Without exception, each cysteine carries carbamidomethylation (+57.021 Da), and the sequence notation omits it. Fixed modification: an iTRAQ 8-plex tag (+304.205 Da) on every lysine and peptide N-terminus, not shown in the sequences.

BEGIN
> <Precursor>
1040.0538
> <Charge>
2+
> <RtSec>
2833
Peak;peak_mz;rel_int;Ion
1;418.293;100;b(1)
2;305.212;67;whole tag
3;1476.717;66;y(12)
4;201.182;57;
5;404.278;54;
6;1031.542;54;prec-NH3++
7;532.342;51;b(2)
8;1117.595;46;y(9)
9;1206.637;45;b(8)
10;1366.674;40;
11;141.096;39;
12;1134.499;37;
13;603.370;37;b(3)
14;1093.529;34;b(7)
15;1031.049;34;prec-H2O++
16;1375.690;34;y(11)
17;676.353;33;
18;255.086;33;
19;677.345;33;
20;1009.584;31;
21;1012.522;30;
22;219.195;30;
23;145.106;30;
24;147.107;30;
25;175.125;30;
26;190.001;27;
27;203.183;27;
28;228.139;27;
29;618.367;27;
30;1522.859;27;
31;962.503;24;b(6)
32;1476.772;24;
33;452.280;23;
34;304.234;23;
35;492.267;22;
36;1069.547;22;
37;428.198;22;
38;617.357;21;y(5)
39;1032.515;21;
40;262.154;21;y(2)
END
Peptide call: LNATEEMLQQELLSR - near certain
PTMs: only the fixed ones
Formula: C81[13C]7H151N24[15N]O30S
Calculated mass: 2078.0985 Da
Backbone bonds with an ion: 9 of 14
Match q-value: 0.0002
Protein: Liprin-beta-1 (Ppfibp1, Q8C8U0)
Position in protein: 148-162
Organism: Mus musculus
Precursor neutral mass: 2078.093 Da

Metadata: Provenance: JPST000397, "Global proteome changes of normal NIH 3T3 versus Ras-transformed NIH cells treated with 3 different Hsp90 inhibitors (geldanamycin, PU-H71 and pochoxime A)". The sample was prepared from Mus musculus. The sample: material: cultured fibroblast cells; time: 24 h treatment; medium: DMEM with 10% fetal bovine serum; mixed in run: normal NIH-3T3 and Ras-transformed NIH-3T3 cells treated with vehicle (DMSO), geldanamycin, PU-H71 or pochoxime A. enzyme=trypsin. Acquisition instrument: TripleTOF 5600.